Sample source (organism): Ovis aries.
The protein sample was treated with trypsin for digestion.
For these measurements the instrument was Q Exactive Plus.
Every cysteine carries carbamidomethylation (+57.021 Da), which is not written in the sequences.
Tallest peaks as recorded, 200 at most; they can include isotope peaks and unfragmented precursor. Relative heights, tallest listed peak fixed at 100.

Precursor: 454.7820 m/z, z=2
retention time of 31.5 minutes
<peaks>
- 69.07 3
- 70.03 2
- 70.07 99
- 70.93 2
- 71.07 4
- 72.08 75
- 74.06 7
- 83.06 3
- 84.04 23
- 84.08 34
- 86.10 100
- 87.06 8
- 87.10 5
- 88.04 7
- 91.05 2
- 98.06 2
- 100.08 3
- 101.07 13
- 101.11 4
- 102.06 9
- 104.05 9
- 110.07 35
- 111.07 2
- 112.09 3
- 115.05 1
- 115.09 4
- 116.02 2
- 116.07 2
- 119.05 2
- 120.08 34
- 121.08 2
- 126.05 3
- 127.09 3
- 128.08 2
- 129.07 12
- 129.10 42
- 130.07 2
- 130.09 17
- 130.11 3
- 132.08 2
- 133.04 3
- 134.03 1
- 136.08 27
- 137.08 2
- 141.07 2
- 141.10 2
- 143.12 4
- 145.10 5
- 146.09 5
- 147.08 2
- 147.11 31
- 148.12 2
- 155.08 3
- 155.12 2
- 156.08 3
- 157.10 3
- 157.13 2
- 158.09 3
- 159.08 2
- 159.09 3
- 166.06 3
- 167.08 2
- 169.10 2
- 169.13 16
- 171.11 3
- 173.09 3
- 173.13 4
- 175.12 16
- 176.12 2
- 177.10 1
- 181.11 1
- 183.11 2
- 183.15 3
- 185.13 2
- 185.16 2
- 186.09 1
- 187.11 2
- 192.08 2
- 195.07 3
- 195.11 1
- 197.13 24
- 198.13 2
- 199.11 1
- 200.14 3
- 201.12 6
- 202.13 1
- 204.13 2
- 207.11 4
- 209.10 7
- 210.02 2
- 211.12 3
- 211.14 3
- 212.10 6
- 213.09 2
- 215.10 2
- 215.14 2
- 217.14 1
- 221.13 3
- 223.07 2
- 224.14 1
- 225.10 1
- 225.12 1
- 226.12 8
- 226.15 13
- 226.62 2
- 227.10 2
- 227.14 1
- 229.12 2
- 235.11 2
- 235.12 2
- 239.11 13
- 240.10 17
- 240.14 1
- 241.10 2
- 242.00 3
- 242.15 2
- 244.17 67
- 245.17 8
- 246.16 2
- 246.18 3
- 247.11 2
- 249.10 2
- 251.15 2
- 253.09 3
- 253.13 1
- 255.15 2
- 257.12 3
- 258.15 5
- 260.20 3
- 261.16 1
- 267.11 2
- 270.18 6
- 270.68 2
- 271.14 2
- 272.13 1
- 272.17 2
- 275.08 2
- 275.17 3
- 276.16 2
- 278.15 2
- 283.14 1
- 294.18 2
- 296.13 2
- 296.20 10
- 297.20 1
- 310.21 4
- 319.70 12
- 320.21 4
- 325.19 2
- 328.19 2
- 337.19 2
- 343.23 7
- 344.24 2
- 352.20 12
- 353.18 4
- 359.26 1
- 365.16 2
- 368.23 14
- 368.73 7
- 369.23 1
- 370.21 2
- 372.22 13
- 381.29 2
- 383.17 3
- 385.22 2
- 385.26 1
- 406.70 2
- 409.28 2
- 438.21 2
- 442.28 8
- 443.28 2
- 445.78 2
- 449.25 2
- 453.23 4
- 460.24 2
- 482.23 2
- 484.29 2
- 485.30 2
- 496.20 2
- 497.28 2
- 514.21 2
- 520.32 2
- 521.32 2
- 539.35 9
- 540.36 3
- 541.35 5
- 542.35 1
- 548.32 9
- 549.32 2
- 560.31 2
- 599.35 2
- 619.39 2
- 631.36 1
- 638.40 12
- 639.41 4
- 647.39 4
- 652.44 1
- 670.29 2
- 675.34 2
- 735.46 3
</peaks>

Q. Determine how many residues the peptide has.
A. The peptide has 8 residues.

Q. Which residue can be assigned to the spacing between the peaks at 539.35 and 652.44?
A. The gap comes to 113.09. The residue that fits is leucine or isoleucine (L/I), residue mass 113.08.

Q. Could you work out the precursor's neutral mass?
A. Taking the proton mass 1.00728 off the m/z and then multiplying by 2 gives 907.549 Da.

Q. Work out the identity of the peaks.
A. 147.11 is y(1) +K, 244.17 is y(2) +P, 343.23 is y(3) +V, 539.35 is y(5) +PV, 270.18 is y(5)²⁺, 652.44 is y(6) +L, 257.12 is b(2) +QQ, 370.21 is b(3) +L, 129.10 is y(1)-H2O, 130.09 is y(1)-NH3, 226.15 is y(2)-H2O, 227.14 is y(2)-NH3, 239.11 is b(2)-H2O, 240.10 is b(2)-NH3, 352.20 is b(3)-H2O, 353.18 is b(3)-NH3, 449.25 is b(4)-H2O, 548.32 is b(5)-H2O, 647.39 is b(6)-H2O, 101.07 is a(1), 445.78 is parent-H2O²⁺, 169.13 is int(PV-CO), 183.15 is int(LP-CO), 197.13 is int(PV), 211.14 is int(LP), 242.15 is int(QL), 296.20 is int(PVV), 310.21 is int(LPV), 409.28 is int(LPVV), 70.07 is immonium P, 72.08 is immonium V, 84.04 is immonium Q-NH3, 84.08 is immonium K-NH3, 86.10 is immonium L/I, 101.11 is immonium K, 71.07 is immonium P isotope, 87.10 is immonium L/I isotope, 130.11 is y(1)-H2O isotope, 148.12 is y(1) isotope, 241.10 is b(2)-NH3 isotope, 245.17 is y(2) isotope, 270.68 is y(5)²⁺ isotope, 297.20 is int(PVV) isotope, 344.24 is y(3) isotope, 540.36 is y(5) isotope, 549.32 is b(5)-H2O isotope

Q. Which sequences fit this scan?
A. QQLPVVPK
ID confidence: probable

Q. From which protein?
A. Uncharacterized protein (IQCN, A0AC11ESG5), residues 1443 to 1450; it is shared, with other genes numbering 1.

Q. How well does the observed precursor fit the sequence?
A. The calculated m/z is 454.7818, so the error is +0.4 ppm.

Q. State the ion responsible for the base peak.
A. The ion immonium L/I accounts for m/z 86.10: the immonium ion of leucine or isoleucine.